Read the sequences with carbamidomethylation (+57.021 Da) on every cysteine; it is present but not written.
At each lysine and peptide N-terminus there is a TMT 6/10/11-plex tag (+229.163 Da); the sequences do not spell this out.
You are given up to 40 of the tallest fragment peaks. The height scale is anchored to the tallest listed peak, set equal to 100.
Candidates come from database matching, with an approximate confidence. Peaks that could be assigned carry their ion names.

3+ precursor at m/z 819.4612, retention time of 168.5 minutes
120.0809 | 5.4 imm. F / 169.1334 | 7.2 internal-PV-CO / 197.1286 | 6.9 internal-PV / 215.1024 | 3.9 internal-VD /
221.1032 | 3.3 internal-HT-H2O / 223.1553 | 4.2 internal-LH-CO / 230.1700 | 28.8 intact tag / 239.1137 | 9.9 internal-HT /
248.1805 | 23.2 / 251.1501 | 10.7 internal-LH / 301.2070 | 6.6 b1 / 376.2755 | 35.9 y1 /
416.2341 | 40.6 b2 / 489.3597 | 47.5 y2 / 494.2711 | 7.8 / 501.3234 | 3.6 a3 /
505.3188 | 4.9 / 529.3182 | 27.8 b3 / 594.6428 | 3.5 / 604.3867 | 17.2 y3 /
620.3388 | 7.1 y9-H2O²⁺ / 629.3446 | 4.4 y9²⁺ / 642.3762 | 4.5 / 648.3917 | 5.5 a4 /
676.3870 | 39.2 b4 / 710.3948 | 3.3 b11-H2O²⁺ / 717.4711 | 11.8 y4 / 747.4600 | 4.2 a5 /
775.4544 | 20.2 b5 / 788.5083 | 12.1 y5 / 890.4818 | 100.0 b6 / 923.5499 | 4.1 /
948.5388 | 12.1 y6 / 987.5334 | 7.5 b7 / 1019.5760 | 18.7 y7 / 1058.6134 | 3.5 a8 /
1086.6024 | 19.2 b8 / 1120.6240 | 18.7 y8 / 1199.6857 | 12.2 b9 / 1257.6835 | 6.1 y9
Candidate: ADIFVDPVLHTACALDIK (confidence 0.99)
Mods: only the fixed ones
Chemical formula: C106[13C]8H184N24[15N]2O31S
Calculated mass: 2455.3551 Da
Matched intensity: 92%
Bonds covered: 17 of 17
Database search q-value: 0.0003
Species: Homo sapiens
Measured neutral mass: 2455.362 Da
Stretches of unproven order: none

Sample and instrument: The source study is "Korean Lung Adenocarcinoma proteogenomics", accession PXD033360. Sampled organism(s): Homo sapiens. Experimental condition: material: lung tissue; clinical group: never-smoker lung adenocarcinoma without EGFR or ALK alteration; extract: tryptic peptides, high-pH reversed-phase fraction, global proteome; fraction: 6. Cleaved with trypsin. Instrument: Q Exactive (fragmentation by HCD).